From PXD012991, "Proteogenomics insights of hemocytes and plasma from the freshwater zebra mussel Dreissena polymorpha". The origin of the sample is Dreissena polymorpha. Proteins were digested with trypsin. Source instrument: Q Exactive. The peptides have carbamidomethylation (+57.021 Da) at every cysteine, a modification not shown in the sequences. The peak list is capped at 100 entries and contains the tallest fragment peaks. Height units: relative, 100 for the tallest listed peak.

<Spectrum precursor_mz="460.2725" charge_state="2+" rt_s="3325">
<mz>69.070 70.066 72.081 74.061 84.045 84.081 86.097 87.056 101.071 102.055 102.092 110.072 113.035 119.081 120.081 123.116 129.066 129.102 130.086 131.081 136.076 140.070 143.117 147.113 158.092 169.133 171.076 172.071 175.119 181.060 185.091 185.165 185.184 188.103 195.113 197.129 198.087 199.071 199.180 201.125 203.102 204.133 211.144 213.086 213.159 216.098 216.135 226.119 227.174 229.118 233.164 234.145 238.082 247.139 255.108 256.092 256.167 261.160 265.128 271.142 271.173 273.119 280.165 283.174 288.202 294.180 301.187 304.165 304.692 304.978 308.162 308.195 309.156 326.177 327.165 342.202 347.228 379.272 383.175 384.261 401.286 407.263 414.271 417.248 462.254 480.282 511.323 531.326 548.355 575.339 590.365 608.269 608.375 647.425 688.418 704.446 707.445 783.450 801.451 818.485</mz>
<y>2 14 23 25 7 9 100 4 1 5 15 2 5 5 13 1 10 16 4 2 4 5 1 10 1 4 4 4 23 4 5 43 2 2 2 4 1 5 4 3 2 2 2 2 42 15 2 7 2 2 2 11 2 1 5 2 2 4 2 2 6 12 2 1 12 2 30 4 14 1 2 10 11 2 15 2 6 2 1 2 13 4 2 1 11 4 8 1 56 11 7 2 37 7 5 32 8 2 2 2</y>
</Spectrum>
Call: TNGVFLIR 0.99
Calculated mass: 918.5287 Da
Precursor mass error: +1.9 ppm
Explained intensity: 45%
Bond coverage: 7 of 7
Precursor neutral mass: 918.530 Da
Annotation: imm. V = 72.081, a1 = 74.061, imm. L/I = 86.097, imm. N = 87.056, imm. F = 120.081, y1-NH3 = 158.092, NG internal = 172.071, y1 = 175.119, a2 = 188.103, b2-H2O = 198.087, b2-NH3 = 199.071, LI-CO internal = 199.180, b2 = 216.098, LI internal = 227.174, FL-CO internal = 233.164, b3-H2O = 255.108, b3-NH3 = 256.092, FL internal = 261.160, y2-NH3 = 271.173, b3 = 273.119, y2 = 288.202, GVF internal = 304.165, y3-NH3 = 384.261, y3 = 401.286, GVFL internal = 417.248, y4-NH3 = 531.326, y4 = 548.355, y5 = 647.425, y6 = 704.446, y7 = 818.485
Another precursor seems to contribute: IVVPPLPGK [z=2] - y1 = 147.113, y2 = 204.133, b2 = 213.159, y3 = 301.187, y4 = 414.271, y5 = 511.323, y6 = 608.375, y7 = 707.445